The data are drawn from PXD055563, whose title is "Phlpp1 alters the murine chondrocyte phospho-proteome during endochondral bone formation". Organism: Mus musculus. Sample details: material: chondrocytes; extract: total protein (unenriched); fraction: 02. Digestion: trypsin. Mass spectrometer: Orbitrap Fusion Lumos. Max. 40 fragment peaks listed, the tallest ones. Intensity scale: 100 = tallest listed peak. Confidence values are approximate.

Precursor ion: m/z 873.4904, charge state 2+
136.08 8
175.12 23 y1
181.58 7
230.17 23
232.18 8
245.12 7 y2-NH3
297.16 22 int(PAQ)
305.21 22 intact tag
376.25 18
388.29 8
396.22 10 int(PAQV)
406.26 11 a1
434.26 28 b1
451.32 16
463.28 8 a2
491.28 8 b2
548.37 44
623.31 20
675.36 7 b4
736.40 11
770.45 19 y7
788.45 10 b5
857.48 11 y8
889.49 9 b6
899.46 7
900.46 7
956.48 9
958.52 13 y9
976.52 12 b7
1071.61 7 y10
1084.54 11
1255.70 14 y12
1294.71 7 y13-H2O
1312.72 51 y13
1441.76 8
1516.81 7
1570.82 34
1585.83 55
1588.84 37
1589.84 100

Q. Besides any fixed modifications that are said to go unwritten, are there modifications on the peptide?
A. Yes, it has a TMTpro tag on the N-terminus.

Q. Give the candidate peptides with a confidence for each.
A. [+304.2071]-EGPSLTSPAQVLSR, 0.99

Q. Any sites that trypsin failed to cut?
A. No site was missed.

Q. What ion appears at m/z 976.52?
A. That's b7 at m/z 976.52, in other words the first 7 residues (EGPSLTS), charge 1+.

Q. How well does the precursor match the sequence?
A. Taking 873.4895 as the calculated m/z, the error equals +1.1 ppm.

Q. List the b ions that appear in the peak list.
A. b1, b2, b4, b5, b6 and b7.